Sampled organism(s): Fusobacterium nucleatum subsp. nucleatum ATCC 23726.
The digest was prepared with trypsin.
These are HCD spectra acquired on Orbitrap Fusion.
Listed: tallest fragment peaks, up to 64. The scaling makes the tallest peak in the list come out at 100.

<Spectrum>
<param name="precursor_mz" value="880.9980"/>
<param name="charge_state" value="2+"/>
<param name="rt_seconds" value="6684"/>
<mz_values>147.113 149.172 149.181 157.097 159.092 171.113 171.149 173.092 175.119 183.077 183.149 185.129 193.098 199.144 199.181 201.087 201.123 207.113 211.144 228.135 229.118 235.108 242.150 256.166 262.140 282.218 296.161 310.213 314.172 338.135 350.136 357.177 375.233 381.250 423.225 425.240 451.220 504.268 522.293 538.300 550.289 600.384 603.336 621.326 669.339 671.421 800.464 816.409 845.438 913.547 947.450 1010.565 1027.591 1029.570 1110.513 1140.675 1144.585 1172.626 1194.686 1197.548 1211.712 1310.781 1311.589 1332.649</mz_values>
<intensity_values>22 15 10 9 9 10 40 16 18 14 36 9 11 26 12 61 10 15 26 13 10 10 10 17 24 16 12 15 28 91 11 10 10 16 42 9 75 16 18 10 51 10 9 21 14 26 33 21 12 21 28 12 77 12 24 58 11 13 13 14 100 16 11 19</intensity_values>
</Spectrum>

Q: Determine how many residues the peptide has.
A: It has 16 residues.

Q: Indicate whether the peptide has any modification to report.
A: Yes, it bears cyclisation to pyroglutamate on the N-terminus.

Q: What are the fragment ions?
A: 147.11 y1 +K | 600.38 y5 | 671.42 y6 +A | 800.46 y7 +E | 913.55 y8 +I | 1027.59 y9 +N | 1140.68 y10 +I | 1211.71 y11 +A | 1310.78 y12 +V | 338.14 b3 +[-17.0265]-QEP | 451.22 b4 +L | 550.29 b5 +V | 621.33 b6 +A | 1010.57 y9-NH3 | 1194.69 y11-NH3 | 1144.59 b11-NH3 | 423.23 a4 | 522.29 a5 | 171.11 VA internal | 173.09 EA-CO internal | 183.08 EA-H2O internal | 183.15 PL-CO internal | 185.13 AI internal | 201.09 EA internal | 201.12 SI internal | 211.14 PL internal | 228.14 IN internal | 296.16 IEA-H2O internal | 310.21 PLV internal | 314.17 IEA internal | 357.18 NIE internal | 381.25 PLVA internal

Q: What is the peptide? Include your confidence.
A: [-17.0265]-QEPLVAINIEASIRPK, probability 99%

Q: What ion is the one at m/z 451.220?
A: The peak at m/z 451.220 is b4: the first 4 residues (QEPL), charge 1+.

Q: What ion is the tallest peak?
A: m/z 1211.712: y11, the last 11 residues (AINIEASIRPK), charge 1+.

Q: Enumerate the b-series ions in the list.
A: b3, b4, b5 and b6.

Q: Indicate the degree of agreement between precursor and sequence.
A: -1.0 ppm, based on a calculated m/z of 880.9989.